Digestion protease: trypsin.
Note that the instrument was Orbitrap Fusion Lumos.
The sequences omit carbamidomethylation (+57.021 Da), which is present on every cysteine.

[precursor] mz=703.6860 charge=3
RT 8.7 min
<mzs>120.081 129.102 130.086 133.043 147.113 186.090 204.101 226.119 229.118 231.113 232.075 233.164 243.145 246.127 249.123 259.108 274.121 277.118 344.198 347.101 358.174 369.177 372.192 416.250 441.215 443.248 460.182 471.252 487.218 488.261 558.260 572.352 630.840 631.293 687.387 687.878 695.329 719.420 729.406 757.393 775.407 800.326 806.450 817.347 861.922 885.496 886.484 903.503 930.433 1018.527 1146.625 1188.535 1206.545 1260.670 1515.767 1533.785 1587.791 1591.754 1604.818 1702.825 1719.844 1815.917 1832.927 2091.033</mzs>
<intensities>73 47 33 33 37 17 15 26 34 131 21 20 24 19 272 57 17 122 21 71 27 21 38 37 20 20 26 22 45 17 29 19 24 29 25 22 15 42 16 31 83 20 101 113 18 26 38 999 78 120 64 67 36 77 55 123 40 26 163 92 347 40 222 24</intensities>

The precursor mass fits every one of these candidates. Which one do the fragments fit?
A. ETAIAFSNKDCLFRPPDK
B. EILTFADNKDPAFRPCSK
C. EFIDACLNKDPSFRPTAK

C, that is, EFIDACLNKDPSFRPTAK.

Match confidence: confident, 99%
Ions assigned:
120.081 imm. F
129.102 y1-H2O+
130.086 y1-NH3+
133.043 imm. C(cam)
147.113 y1+
229.118 int ID
232.075 int AC
243.145 int NK
246.127 int CL-CO
249.123 a2+
259.108 b2-H2O+
274.121 int CL
277.118 b2+
347.101 int DAC
358.174 int NKD
372.192 b3-H2O+
416.250 y4+
443.248 y8-H2O++
460.182 int IDAC
471.252 int LNKD
487.218 b4-H2O+
488.261 int PSFR
558.260 b5-H2O+
572.352 y5+
630.840 y11++
719.420 y6+
806.450 y7+
885.496 y8-H2O+
886.484 y8-NH3+
903.503 y8+
1018.527 y9+
1146.625 y10+
1188.535 b10-H2O+
1206.545 b10+
1260.670 y11+
1515.767 y13-H2O+
1533.785 y13+
1587.791 y14-NH3+
1604.818 y14+
1702.825 y15-NH3+
1719.844 y15+
1815.917 y16-NH3+
1832.927 y16+